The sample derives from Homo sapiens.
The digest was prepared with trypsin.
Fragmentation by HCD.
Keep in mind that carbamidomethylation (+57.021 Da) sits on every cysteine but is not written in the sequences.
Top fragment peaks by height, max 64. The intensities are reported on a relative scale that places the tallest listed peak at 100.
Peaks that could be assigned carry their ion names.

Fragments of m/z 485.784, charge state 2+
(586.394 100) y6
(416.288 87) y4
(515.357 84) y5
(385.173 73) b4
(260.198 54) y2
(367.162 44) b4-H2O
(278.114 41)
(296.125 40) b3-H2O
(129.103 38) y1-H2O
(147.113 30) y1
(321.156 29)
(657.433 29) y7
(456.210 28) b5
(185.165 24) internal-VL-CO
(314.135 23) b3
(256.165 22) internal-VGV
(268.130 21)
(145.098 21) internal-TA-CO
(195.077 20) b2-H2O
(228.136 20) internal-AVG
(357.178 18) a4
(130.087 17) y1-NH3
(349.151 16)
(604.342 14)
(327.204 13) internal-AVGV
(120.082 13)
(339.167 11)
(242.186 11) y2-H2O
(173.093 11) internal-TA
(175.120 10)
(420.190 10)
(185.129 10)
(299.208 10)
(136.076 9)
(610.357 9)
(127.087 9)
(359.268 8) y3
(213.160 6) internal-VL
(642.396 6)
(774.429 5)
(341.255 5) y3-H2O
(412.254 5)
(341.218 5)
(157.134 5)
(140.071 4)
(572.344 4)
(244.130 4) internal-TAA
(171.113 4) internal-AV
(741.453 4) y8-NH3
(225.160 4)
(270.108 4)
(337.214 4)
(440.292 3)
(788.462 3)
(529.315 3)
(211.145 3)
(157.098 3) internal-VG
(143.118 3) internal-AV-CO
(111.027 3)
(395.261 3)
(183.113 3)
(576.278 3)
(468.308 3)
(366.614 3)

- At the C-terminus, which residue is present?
  Lysine, K.

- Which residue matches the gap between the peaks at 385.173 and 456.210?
  The two peaks differ by 71.037; this matches alanine (A), residue mass 71.037.

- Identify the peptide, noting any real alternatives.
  {"(-17.03)-QTTAAVGVLK": "very strong, 99%"}

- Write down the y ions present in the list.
  y1, y2, y3, y4, y5, y6 and y7.

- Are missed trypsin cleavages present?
  No site was missed.

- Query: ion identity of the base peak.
  The annotation at m/z 586.394 is y6, which stands for the last 6 residues (AVGVLK), charge 1+.